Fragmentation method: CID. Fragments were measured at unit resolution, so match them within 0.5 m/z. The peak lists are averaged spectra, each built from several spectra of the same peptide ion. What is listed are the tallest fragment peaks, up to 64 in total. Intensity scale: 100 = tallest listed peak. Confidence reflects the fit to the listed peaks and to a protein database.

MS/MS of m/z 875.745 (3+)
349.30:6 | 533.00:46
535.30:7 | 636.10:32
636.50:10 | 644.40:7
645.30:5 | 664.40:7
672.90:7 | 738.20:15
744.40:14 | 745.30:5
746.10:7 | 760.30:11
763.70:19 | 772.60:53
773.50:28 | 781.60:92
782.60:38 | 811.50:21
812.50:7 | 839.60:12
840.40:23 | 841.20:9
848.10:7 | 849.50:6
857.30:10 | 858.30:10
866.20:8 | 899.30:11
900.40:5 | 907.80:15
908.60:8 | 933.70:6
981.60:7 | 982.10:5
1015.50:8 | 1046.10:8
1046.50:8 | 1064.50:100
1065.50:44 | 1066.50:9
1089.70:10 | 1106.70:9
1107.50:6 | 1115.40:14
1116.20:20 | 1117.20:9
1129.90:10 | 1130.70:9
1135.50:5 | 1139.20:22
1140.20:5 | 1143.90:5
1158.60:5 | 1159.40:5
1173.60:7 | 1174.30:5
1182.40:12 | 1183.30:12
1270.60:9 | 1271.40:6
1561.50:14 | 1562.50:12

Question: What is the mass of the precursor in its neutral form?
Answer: 2624.213 Da, from (m/z − 1.00728) × 3.

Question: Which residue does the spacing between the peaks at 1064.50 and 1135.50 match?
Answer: Difference 71.00, in line with alanine (A) (residue mass 71.04).

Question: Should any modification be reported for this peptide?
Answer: None to report.

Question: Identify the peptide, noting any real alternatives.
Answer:
#1 DVNHFFPGSSVTDSAPGVFESVSSR (confidence 99%)

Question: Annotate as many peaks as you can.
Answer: y(3) = 349.30; y(10)^2+ = 533.00; y(5) = 535.30; b(12)-H2O^2+ = 636.10; y(6) = 664.40; b(14)^2+ = 746.10; b(6) = 760.30; b(15)-H2O^2+ = 772.60; b(15)^2+ = 781.60; y(7) = 811.50; y(7) isotope = 812.50; b(7)-NH3 = 840.40; b(17)-H2O^2+ = 849.50; b(7) = 857.30; b(17)^2+ = 858.30; b(18)-H2O^2+ or b(18)-NH3^2+ = 899.30; b(18)^2+ = 907.80; y(19)^2+ = 933.70; b(19)^2+ = 981.60; b(20)^2+ = 1046.10; y(10) = 1064.50; y(10) isotope = 1065.50; b(21)^2+ = 1089.70; b(22)-H2O^2+ = 1129.90; y(11) = 1135.50; b(22)^2+ = 1139.20; b(23)-H2O^2+ = 1173.60; b(23)^2+ = 1182.40; b(12)-H2O = 1270.60; b(12)-H2O isotope = 1271.40; b(15) = 1561.50; b(15) isotope = 1562.50

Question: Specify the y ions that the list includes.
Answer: y3, y5, y6, y7, y10, y11 and y19.

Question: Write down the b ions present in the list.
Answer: b6, b7, b14, b15, b17, b18, b19, b20, b21, b22 and b23.

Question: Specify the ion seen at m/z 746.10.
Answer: m/z 746.10 is b(14)^2+: the first 14 residues (DVNHFFPGSSVTDS), charge 2+.

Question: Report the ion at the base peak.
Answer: What appears at m/z 1064.50 is y(10), namely the last 10 residues (PGVFESVSSR), charge 1+.